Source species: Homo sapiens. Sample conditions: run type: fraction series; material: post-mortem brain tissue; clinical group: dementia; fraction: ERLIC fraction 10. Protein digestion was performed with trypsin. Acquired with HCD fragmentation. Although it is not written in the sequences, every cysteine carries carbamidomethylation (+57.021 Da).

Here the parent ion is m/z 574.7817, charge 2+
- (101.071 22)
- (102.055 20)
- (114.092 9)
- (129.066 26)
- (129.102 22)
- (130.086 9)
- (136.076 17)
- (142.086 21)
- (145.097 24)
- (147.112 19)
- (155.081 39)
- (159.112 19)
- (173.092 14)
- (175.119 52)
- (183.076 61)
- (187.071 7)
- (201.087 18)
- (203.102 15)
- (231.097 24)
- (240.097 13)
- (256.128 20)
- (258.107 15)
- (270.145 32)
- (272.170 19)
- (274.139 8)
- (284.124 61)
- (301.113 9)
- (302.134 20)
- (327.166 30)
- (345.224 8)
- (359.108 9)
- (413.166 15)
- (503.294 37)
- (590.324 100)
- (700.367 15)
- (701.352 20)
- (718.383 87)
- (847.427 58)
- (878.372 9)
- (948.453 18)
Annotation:
mz,ion
175.119,y1
345.224,y3
503.294,y5
590.324,y6
718.383,y7
847.427,y8
201.087,b2
302.134,b3
700.367,y7-18
701.352,y7-17
183.076,b2-18
284.124,b3-18
413.166,b4-18
102.055,a1
173.092,a2
274.139,a3
203.102,TE-28 internal
231.097,TE internal
240.097,EQ-18 internal
258.107,EQ internal
101.071,imm Q
Best candidate: (ac)-SATEQSGTGIR
Probability: 0.99
Mods: acetylation on the N-terminus; Molecular formula: C45H77N15O20; Calculated mass: 1147.5469 Da; Precursor mass error: +1.7 ppm; Intensity explained: 66%; Bond coverage: 7 of 10; Neutral mass: 1147.549 Da; Order not fixed by the main ion series: S1-A2, G7-T8, G9-I10